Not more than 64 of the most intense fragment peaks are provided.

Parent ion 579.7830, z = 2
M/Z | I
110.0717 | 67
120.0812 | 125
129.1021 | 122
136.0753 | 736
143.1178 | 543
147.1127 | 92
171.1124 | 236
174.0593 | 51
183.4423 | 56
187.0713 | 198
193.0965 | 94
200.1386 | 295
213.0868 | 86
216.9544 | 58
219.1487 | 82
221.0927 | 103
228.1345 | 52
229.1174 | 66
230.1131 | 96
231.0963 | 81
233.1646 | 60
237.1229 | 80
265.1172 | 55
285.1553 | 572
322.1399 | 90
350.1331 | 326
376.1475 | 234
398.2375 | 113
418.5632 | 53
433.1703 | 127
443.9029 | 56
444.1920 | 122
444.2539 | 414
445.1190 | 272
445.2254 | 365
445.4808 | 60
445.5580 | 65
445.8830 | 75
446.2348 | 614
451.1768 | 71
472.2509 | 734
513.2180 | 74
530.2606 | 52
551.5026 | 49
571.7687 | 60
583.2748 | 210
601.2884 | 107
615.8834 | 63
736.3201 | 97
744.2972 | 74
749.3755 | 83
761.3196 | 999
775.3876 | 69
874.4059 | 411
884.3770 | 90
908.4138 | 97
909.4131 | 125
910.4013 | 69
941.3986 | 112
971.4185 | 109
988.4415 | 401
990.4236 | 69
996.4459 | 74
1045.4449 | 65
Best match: GLNLC(cam)EPNNK - firm, 99%
Modified residues: carbamidomethylation on C5 | Precursor mass error: +1.3 ppm | Cleavages seen: 6 of 9 | Species: Homo sapiens | Neutral mass: 1157.551 Da | Cleavage: one end was not made by the enzyme | Order not shown by the fragments: G1-L2, P7-N9
Labelled peaks: 147.1127 y1 +K, 472.2509 y4 +PNN, 601.2884 y5 +E, 761.3196 y6 +C(cam), 874.4059 y7 +L, 988.4415 y8 +N, 171.1124 b2 +GL, 285.1553 b3 +N, 398.2375 b4 +L, 129.1021 y1-H2O, 583.2748 y5-H2O, 744.2972 y6-NH3, 971.4185 y8-NH3, 143.1178 a2, 200.1386 int. LN-CO, 228.1345 int. LN

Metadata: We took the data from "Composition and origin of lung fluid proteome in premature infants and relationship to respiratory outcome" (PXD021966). Organism of origin: Homo sapiens. Sample conditions: material: tracheal aspirate; clinical group: intubated premature infant with lung injury. Protein cleavage by trypsin. Fragmentation was carried out by HCD, with Q Exactive as the instrument.